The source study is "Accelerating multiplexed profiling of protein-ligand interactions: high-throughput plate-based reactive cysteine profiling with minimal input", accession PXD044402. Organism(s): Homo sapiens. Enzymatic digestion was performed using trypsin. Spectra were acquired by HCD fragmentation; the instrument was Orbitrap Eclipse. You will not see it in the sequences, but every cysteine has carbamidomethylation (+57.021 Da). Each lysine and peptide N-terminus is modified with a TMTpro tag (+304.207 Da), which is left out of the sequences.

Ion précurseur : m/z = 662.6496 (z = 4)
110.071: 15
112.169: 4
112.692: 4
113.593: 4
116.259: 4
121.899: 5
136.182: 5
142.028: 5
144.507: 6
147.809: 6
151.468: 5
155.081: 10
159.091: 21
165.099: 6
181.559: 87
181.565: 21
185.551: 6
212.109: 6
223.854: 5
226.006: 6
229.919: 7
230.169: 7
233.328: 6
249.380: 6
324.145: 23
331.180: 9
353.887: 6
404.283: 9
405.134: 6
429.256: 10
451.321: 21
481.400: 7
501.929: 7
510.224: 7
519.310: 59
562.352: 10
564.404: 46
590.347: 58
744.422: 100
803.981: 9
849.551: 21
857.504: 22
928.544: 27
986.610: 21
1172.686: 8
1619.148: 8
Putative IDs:
- VDAPGLALLALHWHWVLK (confidence 99%)
Mods: only the fixed ones
Calculated monoisotopic mass: 2646.5659 Da
Mass error: +1.3 ppm
Explained intensity: 65%
Bonds covered: 12 of 17
Order taken from the database: P4-G5, L9-H12, W15-V16
Interpreted peaks:
451.321  y_1
564.404  y_2
849.551  y_4
986.610  y_5
1172.686  y_6
803.981  y_10++
404.283  b_1
519.310  b_2
590.347  b_3
744.422  b_5
857.504  b_6
928.544  b_7
562.352  a_3
155.081  internal-PG
324.145  internal-HW
510.224  internal-WHW
110.071  immonium H
159.091  immonium W